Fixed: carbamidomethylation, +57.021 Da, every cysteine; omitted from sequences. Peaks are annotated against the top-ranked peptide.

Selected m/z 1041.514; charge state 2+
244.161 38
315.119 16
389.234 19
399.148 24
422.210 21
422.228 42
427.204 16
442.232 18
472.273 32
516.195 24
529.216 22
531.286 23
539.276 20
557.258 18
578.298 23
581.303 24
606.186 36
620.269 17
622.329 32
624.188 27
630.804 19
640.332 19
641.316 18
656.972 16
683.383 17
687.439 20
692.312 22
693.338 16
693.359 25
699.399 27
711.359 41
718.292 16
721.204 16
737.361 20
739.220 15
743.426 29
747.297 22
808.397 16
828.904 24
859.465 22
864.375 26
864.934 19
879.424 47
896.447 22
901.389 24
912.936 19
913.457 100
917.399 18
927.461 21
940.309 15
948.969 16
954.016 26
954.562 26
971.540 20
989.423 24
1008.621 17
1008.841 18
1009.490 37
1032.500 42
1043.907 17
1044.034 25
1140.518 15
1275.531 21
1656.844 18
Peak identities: 422.228 -> y4+ | 622.329 -> y6+ | 1009.490 -> y9+ | 1656.844 -> y15+ | 828.904 -> y15++ | 912.936 -> y17++ | 539.276 -> b6+ | 640.332 -> b7+ | 711.359 -> b8+ | 693.359 -> b8-H2O+ | 927.461 -> b10-H2O+ | 1032.500 -> parent-H2O++
Ranked matches:
1) ADAPALTASFQCNLSLSTSK (0.90)
PTMs: only the fixed ones; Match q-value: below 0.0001; Protein: Intermembrane lipid transfer protein VPS13C (VPS13C, Q709C8); Species: Homo sapiens

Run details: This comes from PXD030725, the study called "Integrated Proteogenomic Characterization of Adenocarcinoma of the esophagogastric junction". The biological source of the sample is Homo sapiens. The sample: material: esophagogastric junction tissue. Cleavage enzyme: trypsin. Which instrument? autoflex.